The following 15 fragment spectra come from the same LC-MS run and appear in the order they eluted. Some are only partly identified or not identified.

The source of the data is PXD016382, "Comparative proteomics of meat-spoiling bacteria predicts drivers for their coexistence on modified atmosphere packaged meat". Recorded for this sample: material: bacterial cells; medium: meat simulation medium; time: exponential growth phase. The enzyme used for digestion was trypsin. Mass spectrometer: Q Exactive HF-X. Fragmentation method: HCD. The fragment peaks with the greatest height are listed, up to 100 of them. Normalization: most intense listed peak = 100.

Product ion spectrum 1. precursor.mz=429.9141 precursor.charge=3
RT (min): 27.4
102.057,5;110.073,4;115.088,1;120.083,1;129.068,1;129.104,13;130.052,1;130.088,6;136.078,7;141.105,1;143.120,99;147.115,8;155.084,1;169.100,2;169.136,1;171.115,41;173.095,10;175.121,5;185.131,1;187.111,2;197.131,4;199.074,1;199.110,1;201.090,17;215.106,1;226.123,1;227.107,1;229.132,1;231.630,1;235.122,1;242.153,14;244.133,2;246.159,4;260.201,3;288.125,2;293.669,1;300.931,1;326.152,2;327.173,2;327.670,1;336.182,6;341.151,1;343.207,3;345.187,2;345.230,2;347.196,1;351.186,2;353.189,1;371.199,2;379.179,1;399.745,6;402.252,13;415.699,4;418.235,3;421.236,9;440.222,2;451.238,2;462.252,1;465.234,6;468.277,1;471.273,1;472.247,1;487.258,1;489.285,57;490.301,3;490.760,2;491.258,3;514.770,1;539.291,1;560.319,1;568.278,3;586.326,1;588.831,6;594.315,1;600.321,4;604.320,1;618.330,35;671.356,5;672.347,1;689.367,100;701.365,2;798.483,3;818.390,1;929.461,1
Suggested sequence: no reliable match
Measured neutral mass: 1286.720 Da

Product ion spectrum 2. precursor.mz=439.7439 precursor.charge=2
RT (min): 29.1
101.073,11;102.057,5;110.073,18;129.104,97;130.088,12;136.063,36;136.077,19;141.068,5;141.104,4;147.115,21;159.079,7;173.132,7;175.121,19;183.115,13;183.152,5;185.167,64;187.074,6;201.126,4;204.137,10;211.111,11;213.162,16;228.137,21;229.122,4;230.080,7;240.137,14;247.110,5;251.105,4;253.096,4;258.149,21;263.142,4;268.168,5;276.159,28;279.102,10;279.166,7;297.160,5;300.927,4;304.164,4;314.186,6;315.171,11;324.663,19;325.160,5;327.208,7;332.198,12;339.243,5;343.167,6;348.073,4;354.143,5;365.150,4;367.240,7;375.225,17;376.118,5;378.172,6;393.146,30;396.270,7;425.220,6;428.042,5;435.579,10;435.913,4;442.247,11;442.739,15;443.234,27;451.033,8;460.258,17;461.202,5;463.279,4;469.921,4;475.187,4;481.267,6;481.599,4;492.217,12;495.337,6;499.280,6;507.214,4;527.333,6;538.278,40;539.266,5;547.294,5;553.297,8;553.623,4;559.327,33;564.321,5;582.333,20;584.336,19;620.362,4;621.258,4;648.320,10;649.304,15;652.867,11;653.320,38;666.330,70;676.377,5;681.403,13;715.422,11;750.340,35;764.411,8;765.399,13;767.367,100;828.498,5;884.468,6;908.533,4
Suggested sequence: LVQYAER, weak, 55%
Measured neutral mass: 877.473 Da
Interpreted peaks: {"101.073": "immonium Q", "102.057": "immonium E", "136.077": "immonium Y", "175.121": "y1", "185.167": "a2", "213.162": "b2", "304.164": "y2", "324.663": "y5-H2O++", "648.320": "y5-H2O", "649.304": "y5-NH3", "666.330": "y5", "765.399": "y6"}

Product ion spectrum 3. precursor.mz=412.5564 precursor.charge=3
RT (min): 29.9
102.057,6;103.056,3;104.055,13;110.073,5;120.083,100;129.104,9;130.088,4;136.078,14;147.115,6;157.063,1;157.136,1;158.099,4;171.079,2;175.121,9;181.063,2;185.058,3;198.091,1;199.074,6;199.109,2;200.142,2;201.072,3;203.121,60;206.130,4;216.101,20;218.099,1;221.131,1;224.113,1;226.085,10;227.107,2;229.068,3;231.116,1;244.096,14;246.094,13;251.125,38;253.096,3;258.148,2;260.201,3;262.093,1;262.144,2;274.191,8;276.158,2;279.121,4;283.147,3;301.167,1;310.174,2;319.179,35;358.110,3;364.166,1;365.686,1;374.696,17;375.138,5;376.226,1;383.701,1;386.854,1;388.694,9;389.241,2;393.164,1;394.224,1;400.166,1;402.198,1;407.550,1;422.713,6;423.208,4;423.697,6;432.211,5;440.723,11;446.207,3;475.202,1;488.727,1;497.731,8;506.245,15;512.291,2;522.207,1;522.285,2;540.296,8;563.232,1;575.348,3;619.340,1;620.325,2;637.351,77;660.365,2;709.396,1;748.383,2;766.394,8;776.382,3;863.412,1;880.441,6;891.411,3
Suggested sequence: AHEHSVSLLDK, very weak, 25%
Measured neutral mass: 1234.647 Da
Interpreted peaks: {"110.073": "immonium H", "130.088": "y1-NH3", "147.115": "y1", "262.144": "y2", "475.202": "b4", "575.348": "y5"}

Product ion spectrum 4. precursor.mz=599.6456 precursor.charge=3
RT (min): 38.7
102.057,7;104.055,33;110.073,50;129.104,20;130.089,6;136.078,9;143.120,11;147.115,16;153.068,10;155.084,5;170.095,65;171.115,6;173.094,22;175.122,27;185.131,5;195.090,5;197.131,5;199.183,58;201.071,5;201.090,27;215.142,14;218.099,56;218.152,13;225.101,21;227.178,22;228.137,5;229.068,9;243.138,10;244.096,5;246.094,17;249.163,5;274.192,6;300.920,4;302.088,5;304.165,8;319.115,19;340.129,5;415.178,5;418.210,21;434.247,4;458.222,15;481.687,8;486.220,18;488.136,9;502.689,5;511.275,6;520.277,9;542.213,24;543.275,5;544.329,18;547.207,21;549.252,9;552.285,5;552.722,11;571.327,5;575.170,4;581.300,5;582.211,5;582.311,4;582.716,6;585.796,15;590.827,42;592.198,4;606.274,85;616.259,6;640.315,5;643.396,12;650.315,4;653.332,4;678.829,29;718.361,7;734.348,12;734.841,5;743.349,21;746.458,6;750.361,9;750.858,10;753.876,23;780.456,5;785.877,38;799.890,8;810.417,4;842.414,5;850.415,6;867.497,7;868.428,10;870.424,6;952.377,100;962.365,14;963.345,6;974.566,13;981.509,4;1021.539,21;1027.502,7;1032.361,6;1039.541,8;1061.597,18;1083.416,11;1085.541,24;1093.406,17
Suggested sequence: LLAGYGHPEM[Oxidation]GHMLVR, moderate, 65%; alternatively LLAGYGHPEMGHM[Oxidation]LVR, very weak, 25%
Protein match: Fructokinase (RAK27_00030, A0AAW9K0W6)
Measured neutral mass: 1795.915 Da
Interpreted peaks (first sequence): {"102.057": "immonium E", "104.055": "immonium M", "110.073": "immonium H", "136.078": "immonium Y", "175.122": "y1", "199.183": "a2", "227.178": "b2", "274.192": "y2", "415.178": "int. GYGH", "511.275": "y9-CH4SO++", "543.275": "y9++", "640.315": "y11++", "718.361": "y13-CH4SO++", "750.361": "y13++", "750.858": "y13++ isotope", "753.876": "y14-CH4SO++", "785.877": "y14++", "810.417": "y15-CH4SO++", "842.414": "y15++", "1021.539": "y9-CH4SO", "1085.541": "y9"}
Another precursor seems to contribute: HSDLSISQIAK, 2+, precursor 599.83. Ions: y1 147.115, y2 218.152, b2 225.101, b3 340.129, b6 653.332, b8 868.428, y9 974.566, b9 981.509, y10 1061.597

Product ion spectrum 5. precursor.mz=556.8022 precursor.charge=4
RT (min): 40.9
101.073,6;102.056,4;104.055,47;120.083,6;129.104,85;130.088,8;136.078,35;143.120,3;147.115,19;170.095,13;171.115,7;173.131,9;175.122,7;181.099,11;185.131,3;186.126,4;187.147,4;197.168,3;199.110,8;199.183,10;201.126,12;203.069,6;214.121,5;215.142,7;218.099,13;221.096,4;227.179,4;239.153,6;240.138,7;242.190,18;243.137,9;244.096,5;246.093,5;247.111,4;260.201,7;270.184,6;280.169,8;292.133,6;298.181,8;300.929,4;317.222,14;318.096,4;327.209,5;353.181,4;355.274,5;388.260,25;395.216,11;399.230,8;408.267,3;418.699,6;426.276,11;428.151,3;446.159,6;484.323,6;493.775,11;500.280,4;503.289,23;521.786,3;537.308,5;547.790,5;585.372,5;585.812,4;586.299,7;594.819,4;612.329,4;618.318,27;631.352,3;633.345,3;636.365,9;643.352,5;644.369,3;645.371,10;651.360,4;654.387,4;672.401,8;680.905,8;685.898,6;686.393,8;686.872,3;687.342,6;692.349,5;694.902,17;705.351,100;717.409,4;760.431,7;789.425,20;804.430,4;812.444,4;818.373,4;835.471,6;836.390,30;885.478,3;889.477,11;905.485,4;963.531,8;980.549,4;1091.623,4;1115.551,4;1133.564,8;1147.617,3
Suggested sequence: IKLETSYQKPTVMSDDAGLK, very strong, 99%
Monoisotopic mass: 2223.1457 Da
Share of listed intensity explained: 71%
Protein match: L,D-transpeptidase family protein (RAK27_03105, A0AAW9JY63)
Measured neutral mass: 2223.180 Da
Interpreted peaks: {"101.073": "immonium Q", "102.056": "immonium E", "104.055": "immonium M", "129.104": "y1-H2O", "130.088": "y1-NH3", "136.078": "immonium Y", "143.120": "int. GL-CO", "147.115": "y1", "171.115": "int. GL", "173.131": "int. TV-CO", "181.099": "int. PT-H2O", "199.110": "int. PT", "201.126": "int. TV", "203.069": "int. SD", "215.142": "int. LE-CO", "242.190": "b2", "243.137": "int. LE", "244.096": "int. DAG", "260.201": "y2", "280.169": "int. PTV-H2O", "292.133": "int. YQ", "298.181": "int. PTV", "317.222": "y3", "318.096": "int. SDD", "327.209": "int. KPT", "353.181": "y7++", "355.274": "b3", "388.260": "y4", "418.699": "y8++", "426.276": "int. KPTV", "484.323": "b4", "503.289": "y5", "537.308": "b9-H2O++", "585.372": "b5", "618.318": "y6", "636.365": "b11-H2O++", "645.371": "b11++", "654.387": "b6-H2O", "672.401": "b6", "685.898": "b12-H2O++", "686.393": "b12-NH3++", "687.342": "y7-H2O", "694.902": "b12++", "705.351": "y7", "835.471": "b7", "836.390": "y8", "963.531": "b8", "1091.623": "b9", "1115.551": "y11-H2O", "1133.564": "y11"}

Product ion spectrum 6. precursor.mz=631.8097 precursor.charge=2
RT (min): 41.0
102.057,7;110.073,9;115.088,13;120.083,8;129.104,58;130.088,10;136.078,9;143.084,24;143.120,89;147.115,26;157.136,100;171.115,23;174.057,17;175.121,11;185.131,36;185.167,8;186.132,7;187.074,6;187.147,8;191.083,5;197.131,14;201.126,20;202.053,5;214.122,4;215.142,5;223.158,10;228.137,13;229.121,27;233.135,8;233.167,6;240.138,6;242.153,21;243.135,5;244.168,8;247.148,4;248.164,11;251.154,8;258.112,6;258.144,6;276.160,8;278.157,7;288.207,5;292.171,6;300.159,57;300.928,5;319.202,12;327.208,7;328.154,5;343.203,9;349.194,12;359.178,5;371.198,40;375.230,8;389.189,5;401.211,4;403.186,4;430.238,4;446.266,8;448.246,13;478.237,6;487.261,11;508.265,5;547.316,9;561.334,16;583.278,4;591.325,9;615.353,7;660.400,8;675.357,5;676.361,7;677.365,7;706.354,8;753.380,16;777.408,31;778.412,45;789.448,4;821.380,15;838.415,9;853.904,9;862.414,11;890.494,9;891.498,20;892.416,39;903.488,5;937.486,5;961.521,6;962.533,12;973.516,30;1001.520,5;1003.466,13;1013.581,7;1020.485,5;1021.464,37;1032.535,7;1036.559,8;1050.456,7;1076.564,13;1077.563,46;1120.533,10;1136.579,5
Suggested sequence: unassigned
Measured neutral mass: 1261.605 Da

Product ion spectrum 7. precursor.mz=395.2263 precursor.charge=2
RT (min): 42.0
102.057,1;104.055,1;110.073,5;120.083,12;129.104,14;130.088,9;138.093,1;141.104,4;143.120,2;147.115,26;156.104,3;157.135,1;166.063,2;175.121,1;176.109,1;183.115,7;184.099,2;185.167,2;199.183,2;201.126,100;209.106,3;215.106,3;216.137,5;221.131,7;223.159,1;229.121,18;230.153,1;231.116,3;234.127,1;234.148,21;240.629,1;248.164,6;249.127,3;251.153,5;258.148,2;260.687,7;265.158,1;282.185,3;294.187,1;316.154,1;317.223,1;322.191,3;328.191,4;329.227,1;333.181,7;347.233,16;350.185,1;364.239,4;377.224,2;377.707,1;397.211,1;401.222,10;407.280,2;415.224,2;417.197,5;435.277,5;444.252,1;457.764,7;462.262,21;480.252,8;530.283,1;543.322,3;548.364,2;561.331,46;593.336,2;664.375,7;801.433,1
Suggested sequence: DLVDLSK, strong, 90%
Monoisotopic mass: 788.4280 Da
Share of listed intensity explained: 64%
Measured neutral mass: 788.438 Da
Interpreted peaks: {"129.104": "y1-H2O", "130.088": "y1-NH3", "147.115": "y1", "201.126": "a2", "215.106": "int. VD", "216.137": "y2-H2O", "229.121": "b2", "234.148": "y2", "316.154": "int. DLS", "328.191": "b3", "347.233": "y3", "415.224": "int. VDLS", "444.252": "y4-H2O", "462.262": "y4", "543.322": "y5-H2O", "561.331": "y5"}

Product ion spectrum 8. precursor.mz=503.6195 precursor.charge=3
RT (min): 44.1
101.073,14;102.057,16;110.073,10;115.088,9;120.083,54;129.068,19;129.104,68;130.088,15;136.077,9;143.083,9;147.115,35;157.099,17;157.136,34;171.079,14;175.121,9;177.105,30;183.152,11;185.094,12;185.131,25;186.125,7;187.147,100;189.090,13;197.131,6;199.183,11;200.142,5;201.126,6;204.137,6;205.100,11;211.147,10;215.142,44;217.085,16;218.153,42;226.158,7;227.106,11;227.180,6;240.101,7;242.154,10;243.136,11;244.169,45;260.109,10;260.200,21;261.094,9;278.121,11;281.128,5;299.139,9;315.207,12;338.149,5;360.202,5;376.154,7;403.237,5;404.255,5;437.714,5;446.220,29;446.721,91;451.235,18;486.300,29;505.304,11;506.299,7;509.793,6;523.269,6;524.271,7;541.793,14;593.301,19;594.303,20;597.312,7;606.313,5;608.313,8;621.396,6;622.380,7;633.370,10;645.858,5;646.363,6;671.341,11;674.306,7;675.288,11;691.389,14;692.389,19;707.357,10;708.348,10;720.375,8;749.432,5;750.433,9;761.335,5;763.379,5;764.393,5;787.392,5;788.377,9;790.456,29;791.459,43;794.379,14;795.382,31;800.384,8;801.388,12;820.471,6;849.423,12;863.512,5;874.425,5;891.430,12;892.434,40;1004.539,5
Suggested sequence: LALEAGEM[Oxidation]HLLAPK, strong, 90%
Monoisotopic mass: 1507.8069 Da
Share of listed intensity explained: 19%
Protein match: Uncharacterized protein (RAK27_10650, A0AAW9K620)
Measured neutral mass: 1507.837 Da
Interpreted peaks: {"102.057": "immonium E", "110.073": "immonium H", "129.104": "y1-H2O", "130.088": "y1-NH3", "147.115": "y1", "157.136": "a2", "185.131": "b2", "226.158": "y2-H2O", "244.169": "y2", "315.207": "y3", "509.793": "y10-CH4SO++", "541.793": "y10++", "597.312": "y11-H2O++", "606.313": "y11++"}
Another precursor seems to contribute: TIVWTTGVK, 2+, precursor 502.80. Ions: b2 215.142, y4 404.255, y5 505.304, y6 691.389, y7 790.456

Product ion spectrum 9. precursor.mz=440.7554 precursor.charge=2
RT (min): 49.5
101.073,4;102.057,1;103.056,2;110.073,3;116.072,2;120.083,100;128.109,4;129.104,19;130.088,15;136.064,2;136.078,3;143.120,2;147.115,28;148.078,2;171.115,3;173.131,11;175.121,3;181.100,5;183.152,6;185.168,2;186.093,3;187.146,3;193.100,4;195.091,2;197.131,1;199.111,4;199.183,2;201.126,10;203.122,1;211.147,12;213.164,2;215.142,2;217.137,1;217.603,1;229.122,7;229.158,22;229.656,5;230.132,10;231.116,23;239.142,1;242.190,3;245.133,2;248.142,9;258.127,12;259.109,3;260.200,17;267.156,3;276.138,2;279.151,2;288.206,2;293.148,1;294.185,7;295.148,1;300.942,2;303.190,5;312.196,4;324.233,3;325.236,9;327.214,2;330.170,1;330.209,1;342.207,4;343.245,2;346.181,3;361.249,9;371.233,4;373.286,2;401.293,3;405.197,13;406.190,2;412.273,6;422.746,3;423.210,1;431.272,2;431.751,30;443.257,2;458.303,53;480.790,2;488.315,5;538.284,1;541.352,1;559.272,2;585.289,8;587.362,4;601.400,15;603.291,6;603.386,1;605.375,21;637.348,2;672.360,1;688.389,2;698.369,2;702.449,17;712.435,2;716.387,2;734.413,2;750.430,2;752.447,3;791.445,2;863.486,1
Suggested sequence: unassigned
Measured neutral mass: 879.496 Da

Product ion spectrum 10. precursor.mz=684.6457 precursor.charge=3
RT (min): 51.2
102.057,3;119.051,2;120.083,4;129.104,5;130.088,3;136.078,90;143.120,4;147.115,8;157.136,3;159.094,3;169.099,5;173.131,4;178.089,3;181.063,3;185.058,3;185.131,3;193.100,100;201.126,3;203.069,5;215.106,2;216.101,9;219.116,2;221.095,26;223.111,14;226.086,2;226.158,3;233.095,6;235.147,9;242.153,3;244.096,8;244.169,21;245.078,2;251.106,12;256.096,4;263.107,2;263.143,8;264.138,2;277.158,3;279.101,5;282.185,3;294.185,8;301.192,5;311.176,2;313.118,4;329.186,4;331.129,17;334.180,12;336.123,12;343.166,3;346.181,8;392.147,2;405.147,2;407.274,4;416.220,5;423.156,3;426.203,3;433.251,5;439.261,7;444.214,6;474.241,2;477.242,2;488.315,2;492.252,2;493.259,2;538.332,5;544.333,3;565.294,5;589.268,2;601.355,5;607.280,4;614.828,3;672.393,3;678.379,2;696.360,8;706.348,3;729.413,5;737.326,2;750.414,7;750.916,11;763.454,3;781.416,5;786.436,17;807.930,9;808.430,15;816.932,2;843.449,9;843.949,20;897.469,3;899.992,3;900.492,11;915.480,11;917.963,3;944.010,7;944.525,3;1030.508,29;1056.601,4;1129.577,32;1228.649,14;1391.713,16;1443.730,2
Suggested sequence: none found
Measured neutral mass: 2050.915 Da

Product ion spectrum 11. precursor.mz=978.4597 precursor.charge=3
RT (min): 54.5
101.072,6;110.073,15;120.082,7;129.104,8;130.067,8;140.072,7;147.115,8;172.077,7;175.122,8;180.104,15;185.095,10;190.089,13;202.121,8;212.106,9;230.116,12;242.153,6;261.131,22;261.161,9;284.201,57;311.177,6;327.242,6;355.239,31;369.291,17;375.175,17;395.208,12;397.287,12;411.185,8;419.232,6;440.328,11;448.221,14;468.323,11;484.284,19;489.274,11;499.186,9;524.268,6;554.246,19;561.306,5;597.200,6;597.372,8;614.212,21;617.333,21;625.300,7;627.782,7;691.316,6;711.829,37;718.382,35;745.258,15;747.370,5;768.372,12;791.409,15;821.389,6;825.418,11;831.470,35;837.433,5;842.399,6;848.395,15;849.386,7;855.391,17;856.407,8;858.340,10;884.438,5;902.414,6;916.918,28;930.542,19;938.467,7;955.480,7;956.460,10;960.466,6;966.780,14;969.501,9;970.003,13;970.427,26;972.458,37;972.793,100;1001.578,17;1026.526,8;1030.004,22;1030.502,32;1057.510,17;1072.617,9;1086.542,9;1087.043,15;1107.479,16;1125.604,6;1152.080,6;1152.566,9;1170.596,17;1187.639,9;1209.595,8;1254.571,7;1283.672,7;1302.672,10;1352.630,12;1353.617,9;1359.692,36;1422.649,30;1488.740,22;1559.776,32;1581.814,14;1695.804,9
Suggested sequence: no reliable match
Measured neutral mass: 2932.357 Da

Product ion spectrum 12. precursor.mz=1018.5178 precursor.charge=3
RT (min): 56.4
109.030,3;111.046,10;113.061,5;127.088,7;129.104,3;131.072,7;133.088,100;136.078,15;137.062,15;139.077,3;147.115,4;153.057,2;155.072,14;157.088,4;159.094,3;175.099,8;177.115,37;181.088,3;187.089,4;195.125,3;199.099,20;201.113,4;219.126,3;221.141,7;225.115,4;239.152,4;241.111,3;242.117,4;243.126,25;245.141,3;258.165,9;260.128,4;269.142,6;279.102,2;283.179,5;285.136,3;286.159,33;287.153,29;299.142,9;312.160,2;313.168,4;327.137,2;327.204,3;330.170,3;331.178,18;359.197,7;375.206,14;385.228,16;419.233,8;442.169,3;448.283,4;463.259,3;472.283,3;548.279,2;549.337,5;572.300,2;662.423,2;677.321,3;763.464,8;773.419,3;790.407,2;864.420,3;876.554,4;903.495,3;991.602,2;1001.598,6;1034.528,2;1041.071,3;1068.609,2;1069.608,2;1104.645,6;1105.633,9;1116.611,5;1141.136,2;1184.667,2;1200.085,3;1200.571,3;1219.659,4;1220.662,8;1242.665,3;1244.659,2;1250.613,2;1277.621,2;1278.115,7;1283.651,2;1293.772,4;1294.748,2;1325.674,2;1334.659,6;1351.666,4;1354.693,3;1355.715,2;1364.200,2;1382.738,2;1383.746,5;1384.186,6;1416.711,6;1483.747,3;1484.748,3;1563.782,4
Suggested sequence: YYDEDSSIDIQFNGIPKPVVPIESAEK, very weak, 30%
Measured neutral mass: 3052.532 Da
Interpreted peaks: {"129.104": "y1-H2O", "136.078": "immonium Y", "147.115": "y1", "299.142": "a2", "327.137": "b2", "330.170": "y3-NH3", "442.169": "b3", "773.419": "y7", "1041.071": "y19++", "1068.609": "y10", "1069.608": "y10 isotope", "1141.136": "y21++", "1184.667": "y22++", "1293.772": "y12", "1355.715": "y25-NH3++", "1364.200": "y25++"}

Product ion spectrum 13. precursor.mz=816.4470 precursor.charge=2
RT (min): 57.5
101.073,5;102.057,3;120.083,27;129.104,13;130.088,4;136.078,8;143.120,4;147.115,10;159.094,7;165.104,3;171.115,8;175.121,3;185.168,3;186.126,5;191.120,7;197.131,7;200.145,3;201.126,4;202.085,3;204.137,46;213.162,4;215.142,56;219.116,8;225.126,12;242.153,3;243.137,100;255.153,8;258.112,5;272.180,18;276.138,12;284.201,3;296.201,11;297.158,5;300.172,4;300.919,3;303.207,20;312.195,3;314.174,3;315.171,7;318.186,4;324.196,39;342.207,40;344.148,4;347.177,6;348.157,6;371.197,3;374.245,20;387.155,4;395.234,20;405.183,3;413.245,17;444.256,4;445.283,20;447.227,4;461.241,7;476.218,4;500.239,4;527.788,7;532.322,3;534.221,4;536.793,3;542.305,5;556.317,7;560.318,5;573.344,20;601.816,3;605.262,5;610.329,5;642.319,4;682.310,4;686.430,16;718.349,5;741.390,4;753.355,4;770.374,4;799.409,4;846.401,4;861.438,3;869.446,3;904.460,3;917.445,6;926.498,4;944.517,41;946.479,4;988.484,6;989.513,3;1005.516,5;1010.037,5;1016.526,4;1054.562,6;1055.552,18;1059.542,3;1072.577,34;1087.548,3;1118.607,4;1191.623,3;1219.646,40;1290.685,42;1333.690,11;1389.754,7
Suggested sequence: ELVAFQEEIQAAVGK, very strong, 99%
Monoisotopic mass: 1630.8566 Da
Share of listed intensity explained: 78%
Protein match: Polyribonucleotide nucleotidyltransferase (pnp, A0AAW9JXG9)
Measured neutral mass: 1630.879 Da
Interpreted peaks: {"101.073": "immonium Q", "102.057": "a1", "120.083": "immonium F", "129.104": "y1-H2O", "130.088": "y1-NH3", "143.120": "int. VA-CO", "147.115": "y1", "171.115": "int. VA", "185.168": "int. LV-CO", "186.126": "y2-H2O", "191.120": "int. AF-CO", "204.137": "y2", "213.162": "int. LV", "215.142": "a2", "219.116": "int. AF", "225.126": "b2-H2O", "242.153": "int. IQ", "243.137": "b2", "258.112": "int. QE", "276.138": "int. FQ", "284.201": "int. LVA", "303.207": "y3", "318.186": "int. VAF", "324.196": "b3-H2O", "342.207": "b3", "347.177": "int. AFQ", "371.197": "int. EIQ", "374.245": "y4", "387.155": "int. QEE", "395.234": "b4-H2O", "405.183": "int. FQE", "413.245": "b4", "445.283": "y5", "476.218": "int. AFQE", "500.239": "int. QEEI", "527.788": "y10-H2O++", "532.322": "a5", "536.793": "y10++", "542.305": "b5-H2O", "556.317": "y6-NH3", "560.318": "b5", "573.344": "y6", "601.816": "y11-NH3++", "610.329": "y11++", "686.430": "y7", "799.409": "b7-H2O", "926.498": "y9-H2O", "944.517": "y9", "1054.562": "y10-H2O", "1055.552": "y10-NH3", "1059.542": "b9", "1072.577": "y10", "1219.646": "y11", "1290.685": "y12", "1389.754": "y13"}

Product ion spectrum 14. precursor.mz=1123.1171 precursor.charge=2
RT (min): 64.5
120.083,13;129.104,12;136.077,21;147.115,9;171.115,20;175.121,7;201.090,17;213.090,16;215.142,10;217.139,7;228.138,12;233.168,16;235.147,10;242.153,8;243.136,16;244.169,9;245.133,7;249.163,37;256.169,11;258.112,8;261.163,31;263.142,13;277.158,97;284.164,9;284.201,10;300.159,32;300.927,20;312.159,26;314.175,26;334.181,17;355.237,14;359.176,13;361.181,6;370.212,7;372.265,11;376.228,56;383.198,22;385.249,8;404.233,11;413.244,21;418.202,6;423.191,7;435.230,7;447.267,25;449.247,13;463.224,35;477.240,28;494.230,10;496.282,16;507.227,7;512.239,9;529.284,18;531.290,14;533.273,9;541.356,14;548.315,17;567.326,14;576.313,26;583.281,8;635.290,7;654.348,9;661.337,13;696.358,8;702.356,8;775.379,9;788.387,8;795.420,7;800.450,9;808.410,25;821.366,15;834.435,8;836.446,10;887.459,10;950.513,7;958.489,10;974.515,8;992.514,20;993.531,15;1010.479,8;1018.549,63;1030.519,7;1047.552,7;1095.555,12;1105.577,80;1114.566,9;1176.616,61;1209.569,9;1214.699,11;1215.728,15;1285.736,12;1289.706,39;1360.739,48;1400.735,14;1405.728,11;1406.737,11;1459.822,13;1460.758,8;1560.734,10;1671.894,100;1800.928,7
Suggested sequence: LFVQDEDLASTILAELDKPK, strong, 90%
Monoisotopic mass: 2244.1889 Da
Share of listed intensity explained: 10%
Protein match: Glycosyltransferase family 4 protein (RAK27_07640, A0AAW9K0Y7)
Measured neutral mass: 2244.220 Da
Interpreted peaks: {"120.083": "immonium F", "129.104": "y1-H2O", "147.115": "y1", "233.168": "a2", "244.169": "y2", "261.163": "b2", "355.237": "y3-NH3", "372.265": "y3", "800.450": "y7", "992.514": "b18-H2O++", "1214.699": "y11", "1285.736": "y12"}
Another precursor seems to contribute: IYVAEPDVALASPIFQEWAK, 2+, precursor 1124.10. Ions: b2 277.158, b3 376.228, y3 404.233, b4 447.267, b5 576.313, y5 661.337, b7 788.387, y6 808.410, b8 887.459, y8 1018.549, y9 1105.577, y10 1176.616, y11 1289.706, y12 1360.739, y15 1671.894, y16 1800.928

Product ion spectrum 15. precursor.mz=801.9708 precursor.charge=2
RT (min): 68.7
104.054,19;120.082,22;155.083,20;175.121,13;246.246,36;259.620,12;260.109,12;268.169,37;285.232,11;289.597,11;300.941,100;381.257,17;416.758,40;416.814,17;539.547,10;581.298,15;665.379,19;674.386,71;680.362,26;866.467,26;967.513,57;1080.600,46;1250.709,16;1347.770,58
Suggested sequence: AAIPGILTSVVFGMAR, very strong, 98%
Monoisotopic mass: 1601.8963 Da
Share of listed intensity explained: 67%
Protein match: Phosphate transport system permease protein (pstC, A0AAW9K1V0)
Measured neutral mass: 1601.927 Da
Interpreted peaks: {"104.054": "immonium M", "120.082": "immonium F", "155.083": "int. PG", "175.121": "y1", "260.109": "int. GMA", "268.169": "int. IPG", "381.257": "int. IPGI", "581.298": "y5", "665.379": "y13-H2O++", "674.386": "y13++", "680.362": "y6", "866.467": "y8", "967.513": "y9", "1080.600": "y10", "1250.709": "y12", "1347.770": "y13"}